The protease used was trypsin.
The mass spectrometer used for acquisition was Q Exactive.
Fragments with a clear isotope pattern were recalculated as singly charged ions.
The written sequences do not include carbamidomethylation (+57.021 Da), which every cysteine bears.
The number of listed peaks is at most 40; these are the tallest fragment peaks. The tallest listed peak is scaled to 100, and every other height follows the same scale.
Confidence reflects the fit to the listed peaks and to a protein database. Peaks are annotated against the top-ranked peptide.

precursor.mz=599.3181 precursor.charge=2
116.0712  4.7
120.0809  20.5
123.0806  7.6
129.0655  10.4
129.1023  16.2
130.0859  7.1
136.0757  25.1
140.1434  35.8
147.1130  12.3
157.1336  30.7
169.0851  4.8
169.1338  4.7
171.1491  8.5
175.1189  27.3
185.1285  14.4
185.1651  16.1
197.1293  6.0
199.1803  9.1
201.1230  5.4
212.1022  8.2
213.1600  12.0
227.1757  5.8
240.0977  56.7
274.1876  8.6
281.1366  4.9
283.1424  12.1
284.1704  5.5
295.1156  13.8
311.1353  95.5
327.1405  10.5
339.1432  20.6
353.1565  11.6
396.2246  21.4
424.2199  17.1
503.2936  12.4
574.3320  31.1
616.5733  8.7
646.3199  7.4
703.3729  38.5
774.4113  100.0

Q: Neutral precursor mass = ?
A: 1196.622 Da, obtained as 2 × (m/z − 1.00728).

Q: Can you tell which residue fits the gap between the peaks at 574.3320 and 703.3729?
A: The distance between the peaks is 129.0409, which fits the residue mass of glutamate (E), 129.0426.

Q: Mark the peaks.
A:
y7: 774.4113
b3: 311.1353
b2: 240.0977
y6: 703.3729
y5: 574.3320
internal AI-CO: 157.1336
y1: 175.1189
a4: 396.2246
b4: 424.2199
internal AI: 185.1285
y4: 503.2936
a3: 283.1424
y2: 274.1876
a2: 212.1022

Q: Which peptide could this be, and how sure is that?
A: [Gln->pyro-Glu]-QQAIAEATQVR (confidence 99%)

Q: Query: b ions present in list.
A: b2, b3 and b4.

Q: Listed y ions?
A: y1, y2, y4, y5, y6 and y7.

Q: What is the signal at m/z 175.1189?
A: Ion y1 is the peak at m/z 175.1189: the last residue (R), charge 1+.

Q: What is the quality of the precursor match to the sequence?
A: The theoretical value, m/z 599.3148, yields a relative error of +5.6 ppm.